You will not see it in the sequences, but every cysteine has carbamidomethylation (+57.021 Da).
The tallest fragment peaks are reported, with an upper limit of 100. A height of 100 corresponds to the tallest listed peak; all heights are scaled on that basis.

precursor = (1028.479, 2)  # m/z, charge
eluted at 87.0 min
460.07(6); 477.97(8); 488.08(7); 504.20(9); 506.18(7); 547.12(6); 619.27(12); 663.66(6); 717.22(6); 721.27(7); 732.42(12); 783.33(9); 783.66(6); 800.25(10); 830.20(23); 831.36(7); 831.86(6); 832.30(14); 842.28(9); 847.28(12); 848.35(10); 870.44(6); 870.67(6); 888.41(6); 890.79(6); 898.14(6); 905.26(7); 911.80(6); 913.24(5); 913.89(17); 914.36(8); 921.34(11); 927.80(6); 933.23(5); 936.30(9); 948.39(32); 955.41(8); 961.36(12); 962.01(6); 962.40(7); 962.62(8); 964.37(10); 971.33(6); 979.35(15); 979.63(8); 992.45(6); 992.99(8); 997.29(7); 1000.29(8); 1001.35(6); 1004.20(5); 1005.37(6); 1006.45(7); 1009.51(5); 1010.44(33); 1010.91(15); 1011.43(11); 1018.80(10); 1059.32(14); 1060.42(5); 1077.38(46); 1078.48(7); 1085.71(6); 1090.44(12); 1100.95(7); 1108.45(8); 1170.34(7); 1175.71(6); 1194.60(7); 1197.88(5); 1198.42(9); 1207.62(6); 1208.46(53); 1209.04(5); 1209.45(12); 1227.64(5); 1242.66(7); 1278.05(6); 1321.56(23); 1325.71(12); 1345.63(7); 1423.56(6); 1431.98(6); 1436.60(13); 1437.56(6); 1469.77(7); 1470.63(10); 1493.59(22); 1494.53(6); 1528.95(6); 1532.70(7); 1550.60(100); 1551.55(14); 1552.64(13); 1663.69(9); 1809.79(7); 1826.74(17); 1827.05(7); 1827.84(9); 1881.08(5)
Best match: AGTYIGGDLMETDLDTIDR (99%)
Mods: none | Formula: C86H138N22O34S | Calculated mass: 2054.9467 Da | Matched intensity: 52% | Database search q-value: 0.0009 | Cleavage: one end was not made by the enzyme | Stretches of unproven order: T16-R19
Peak annotations:
y4	504.20
y5	619.27
y6	732.42
y7	847.28
y8	948.39
y9	1077.38
y10	1208.46
y11	1321.56
y12	1436.60
y13	1493.59
y14	1550.60
y15	1663.69
y15^2	832.30
y16	1826.74
y16^2	913.89
y17^2	964.37
y18^2	992.99
b5	506.18
b9	848.35
b10	979.35
b11	1108.45
b14	1437.56
b15	1552.64
y9-H2O	1059.32
y14-H2O	1532.70
y16-NH3	1809.79
b5-H2O	488.08
b8-H2O	717.22
b10-H2O	961.36
b11-H2O	1090.44
y9 iso1	1078.48
y13 iso1	1494.53
y14 iso1	1551.55

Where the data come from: The specimen is from Rhizobium cf. leguminosarum. Sample conditions: material: whole cell lysate; treatment: sulfoquinovose. Enzyme: trypsin. Instrument and fragmentation method: LTQ Orbitrap Elite, CID. Fragments were measured at unit resolution, so match them within 0.5 m/z.